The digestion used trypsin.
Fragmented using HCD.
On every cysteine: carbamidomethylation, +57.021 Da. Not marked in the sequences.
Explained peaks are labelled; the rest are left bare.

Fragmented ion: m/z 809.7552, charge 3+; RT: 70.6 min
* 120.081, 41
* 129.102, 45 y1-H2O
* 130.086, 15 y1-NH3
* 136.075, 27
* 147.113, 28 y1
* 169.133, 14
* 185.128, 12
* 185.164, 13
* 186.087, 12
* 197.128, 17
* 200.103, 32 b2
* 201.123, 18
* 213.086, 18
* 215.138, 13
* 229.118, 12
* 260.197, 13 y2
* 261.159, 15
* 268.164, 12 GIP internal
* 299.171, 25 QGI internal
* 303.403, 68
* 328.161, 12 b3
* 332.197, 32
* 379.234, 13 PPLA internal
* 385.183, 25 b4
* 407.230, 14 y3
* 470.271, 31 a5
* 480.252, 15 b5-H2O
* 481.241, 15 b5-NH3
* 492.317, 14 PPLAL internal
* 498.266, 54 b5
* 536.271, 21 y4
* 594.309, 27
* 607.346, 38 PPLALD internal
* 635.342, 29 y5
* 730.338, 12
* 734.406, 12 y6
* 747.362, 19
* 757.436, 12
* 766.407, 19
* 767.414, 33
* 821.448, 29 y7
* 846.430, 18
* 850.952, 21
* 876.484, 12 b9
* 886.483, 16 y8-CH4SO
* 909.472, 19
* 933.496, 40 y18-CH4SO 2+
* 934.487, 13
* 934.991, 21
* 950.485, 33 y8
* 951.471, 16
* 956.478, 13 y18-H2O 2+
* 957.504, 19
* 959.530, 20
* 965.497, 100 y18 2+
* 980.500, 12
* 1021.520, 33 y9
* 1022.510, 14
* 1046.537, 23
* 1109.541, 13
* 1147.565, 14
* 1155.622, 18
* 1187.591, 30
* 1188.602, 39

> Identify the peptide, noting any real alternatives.
AQQGIPPLALDSSQAESVVEM(+15.99)LK
How sure: 0.99

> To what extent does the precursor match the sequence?
The m/z calculates to 809.7527, so the error is +3.1 ppm.

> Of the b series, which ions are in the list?
b2, b3, b4, b5 and b9.

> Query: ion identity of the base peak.
m/z: 965.497 | Ion: y18 2+ | Description: the last 18 residues (PPLALDSSQAESVVEMLK), charge 2+